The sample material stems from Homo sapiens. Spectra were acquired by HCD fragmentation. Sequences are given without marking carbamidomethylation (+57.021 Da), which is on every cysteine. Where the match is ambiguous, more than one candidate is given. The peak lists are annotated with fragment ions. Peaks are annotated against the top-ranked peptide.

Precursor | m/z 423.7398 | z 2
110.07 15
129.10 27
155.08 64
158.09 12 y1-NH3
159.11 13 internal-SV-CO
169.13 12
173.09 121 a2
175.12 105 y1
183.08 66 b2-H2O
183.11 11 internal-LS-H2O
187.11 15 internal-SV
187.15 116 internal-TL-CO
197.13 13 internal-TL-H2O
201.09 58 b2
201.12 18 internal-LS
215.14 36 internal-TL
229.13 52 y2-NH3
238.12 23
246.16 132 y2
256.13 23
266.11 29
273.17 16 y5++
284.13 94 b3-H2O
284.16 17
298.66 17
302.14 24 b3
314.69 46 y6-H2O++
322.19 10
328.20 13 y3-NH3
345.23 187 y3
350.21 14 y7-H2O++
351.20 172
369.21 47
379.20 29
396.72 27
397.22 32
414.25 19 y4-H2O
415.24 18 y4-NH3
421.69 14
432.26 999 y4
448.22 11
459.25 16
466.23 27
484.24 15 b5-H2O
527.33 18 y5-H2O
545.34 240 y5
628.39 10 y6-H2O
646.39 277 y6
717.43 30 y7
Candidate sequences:
  EATLSVAR [firm, 99%]
Chemical formula: C35H63N11O13
Share of listed intensity explained: 82%
Bonds covered: 7 of 7
Measured neutral mass: 845.465 Da
Residues the ladder does not order: none